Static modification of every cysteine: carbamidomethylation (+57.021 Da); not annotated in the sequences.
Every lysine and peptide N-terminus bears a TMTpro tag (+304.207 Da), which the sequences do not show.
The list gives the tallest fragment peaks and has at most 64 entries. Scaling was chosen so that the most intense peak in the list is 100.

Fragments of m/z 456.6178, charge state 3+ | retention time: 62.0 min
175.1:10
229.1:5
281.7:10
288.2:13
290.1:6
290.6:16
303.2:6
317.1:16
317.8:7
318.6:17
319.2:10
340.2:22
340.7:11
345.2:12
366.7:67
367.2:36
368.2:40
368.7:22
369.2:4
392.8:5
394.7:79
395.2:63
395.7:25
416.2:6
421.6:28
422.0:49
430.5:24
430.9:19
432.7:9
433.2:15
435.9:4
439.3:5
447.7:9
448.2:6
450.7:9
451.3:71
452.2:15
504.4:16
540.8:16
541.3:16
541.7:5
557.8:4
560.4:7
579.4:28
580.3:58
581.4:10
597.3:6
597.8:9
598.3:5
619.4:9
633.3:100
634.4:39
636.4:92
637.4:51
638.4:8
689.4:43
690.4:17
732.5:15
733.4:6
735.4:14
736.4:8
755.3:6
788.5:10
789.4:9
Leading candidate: LAAEVEK
ID confidence: 90%
Mods: only the fixed ones; Molecular formula: C49[13C]14H108N10[15N]4O18; Explained intensity: 26%; Backbone bonds with an ion: 4 of 6; Species: Streptomyces formicae; Order taken from the database: L1-A3
Matched peaks:
y1	451.3
y2	580.3
y3^2+	340.2
b3	560.4
b4	689.4
b4^2+	345.2
b5	788.5
b5^2+	394.7
y1-H2O	433.2
y1 13C	452.2
y2 13C	581.4
b4 13C	690.4

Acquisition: The sample was prepared from Streptomyces formicae. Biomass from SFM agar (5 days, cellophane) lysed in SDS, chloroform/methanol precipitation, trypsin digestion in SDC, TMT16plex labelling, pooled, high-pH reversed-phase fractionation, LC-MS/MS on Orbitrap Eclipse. Recorded for this sample: material: whole-cell biomass; medium: SFM agar; time: 5 days growth. Proteins were digested with trypsin. Mass spectrometer Orbitrap Eclipse, fragmentation CID. Expect fragment mass errors of up to 0.5 m/z.